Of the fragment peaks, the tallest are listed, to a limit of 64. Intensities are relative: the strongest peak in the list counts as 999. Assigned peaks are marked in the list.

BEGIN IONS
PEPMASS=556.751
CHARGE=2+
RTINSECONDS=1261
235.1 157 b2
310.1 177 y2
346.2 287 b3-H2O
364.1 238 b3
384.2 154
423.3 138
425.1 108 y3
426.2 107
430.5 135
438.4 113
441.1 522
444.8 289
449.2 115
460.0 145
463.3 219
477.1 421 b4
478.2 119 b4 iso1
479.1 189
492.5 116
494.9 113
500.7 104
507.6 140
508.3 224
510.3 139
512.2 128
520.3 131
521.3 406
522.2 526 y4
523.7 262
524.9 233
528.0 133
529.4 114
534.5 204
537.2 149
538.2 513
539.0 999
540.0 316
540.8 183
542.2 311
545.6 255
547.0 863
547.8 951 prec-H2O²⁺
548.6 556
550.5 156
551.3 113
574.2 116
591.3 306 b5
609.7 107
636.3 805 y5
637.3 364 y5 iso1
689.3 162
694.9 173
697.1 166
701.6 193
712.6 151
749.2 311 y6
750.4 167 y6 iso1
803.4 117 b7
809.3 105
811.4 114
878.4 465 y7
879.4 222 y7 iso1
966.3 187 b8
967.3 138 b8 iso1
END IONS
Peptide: FSEINPDM(diox)K (prob. 90%)
Modifications: dioxidation on M8; Molecular formula: C47H73N11O18S; Calculated mass: 1111.4856 Da; Backbone bonds with an ion: 7 of 8; Taxon: Homo sapiens

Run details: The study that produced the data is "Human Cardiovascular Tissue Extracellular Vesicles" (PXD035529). Sample conditions: organism: Homo sapiens; material: carotid artery tissue extracellular vesicles. The digestion used trypsin. Instrument used: Orbitrap Fusion Lumos. Fragmentation used: CID. Fragment tolerance: 0.5 m/z.